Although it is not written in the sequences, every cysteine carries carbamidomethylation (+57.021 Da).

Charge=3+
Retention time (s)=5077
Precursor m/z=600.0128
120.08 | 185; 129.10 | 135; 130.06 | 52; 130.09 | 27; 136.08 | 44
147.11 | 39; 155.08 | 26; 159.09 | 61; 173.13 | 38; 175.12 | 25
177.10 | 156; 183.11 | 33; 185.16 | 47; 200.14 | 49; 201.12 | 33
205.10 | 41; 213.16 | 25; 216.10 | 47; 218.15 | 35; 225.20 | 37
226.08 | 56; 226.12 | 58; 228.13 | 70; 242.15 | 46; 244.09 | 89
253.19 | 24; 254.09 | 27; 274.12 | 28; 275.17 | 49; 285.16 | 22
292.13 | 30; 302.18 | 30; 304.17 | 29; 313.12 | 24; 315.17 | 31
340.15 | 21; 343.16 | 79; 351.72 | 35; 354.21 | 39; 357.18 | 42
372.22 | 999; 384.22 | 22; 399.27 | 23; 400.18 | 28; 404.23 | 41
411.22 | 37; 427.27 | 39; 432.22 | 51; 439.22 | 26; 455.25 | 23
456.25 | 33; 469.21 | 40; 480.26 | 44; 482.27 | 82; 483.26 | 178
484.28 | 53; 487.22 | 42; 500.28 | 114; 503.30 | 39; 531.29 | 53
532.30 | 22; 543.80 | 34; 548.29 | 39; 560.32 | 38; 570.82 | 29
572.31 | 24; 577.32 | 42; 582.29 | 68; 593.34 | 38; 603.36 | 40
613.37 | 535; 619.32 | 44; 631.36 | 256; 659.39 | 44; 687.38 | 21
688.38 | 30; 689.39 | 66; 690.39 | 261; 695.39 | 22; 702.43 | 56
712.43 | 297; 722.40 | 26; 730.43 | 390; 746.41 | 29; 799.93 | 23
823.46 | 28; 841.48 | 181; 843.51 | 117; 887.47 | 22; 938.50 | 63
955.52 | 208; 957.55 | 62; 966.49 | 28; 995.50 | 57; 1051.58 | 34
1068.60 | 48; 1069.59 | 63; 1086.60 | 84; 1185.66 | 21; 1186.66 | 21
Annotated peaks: 372.22 y4 | 613.37 y6 | 730.43 b8 | 712.43 y7 | 631.36 b7 | 955.52 y9 | 120.08 b3-H2O++ | 841.48 y8 | 483.26 y5-NH3 | 177.10 GF-CO internal | 129.10 y1-H2O | 843.51 b9 | 500.28 y5 | 244.09 NE internal | 1086.60 b11 | 343.16 NEV internal | 228.13 LN internal | 938.50 y9-NH3 | 957.55 b10 | 226.12 QP internal | 226.08 NE-H2O internal | 702.43 a8 | 275.17 y3 | 200.14 b2 | 1068.60 y10 | 216.10 NE-CO internal | 185.16 VL-CO internal | 242.15 LQ internal | 357.18 LNE internal | 205.10 GF internal | 603.36 a7 | 354.21 y4-H2O | 147.11 y1 | 427.27 b5 | 593.34 b12++ | 218.15 y2 | 1051.58 y10-NH3 | 543.80 b11++ | 183.11 b2-NH3 | 456.25 VLNE internal | 201.12 y2-NH3 | 304.17 GFV internal | 823.46 y8-H2O | 130.09 y1-NH3 | 155.08 PG internal | 213.16 VL internal | 399.27 a5 | 285.16 GGIG internal | 1185.66 b12 | 1186.66 b12 isotope
Putative peptide: AKGGIGFVLNEVLQPGAK
Match confidence: 99%
Modifications: none | Molecular formula: C82H136N22O23 | Calculated mass: 1797.0149 Da | Precursor mass error: +0.9 ppm | Backbone bonds with an ion: 13 of 17 | Protein's organism: Pisum sativum | Order not shown by the fragments: A1-K2, G3-I5, G6-F7

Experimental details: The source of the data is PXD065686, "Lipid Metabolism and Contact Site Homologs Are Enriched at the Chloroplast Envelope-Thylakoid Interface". Sample species: Lathyrus oleraceus. Recorded for this sample: material: chloroplast membrane fraction; extract: sucrose gradient membrane fraction, in-gel tryptic digest. Enzyme used for proteolysis: trypsin. Acquisition instrument: Orbitrap Eclipse.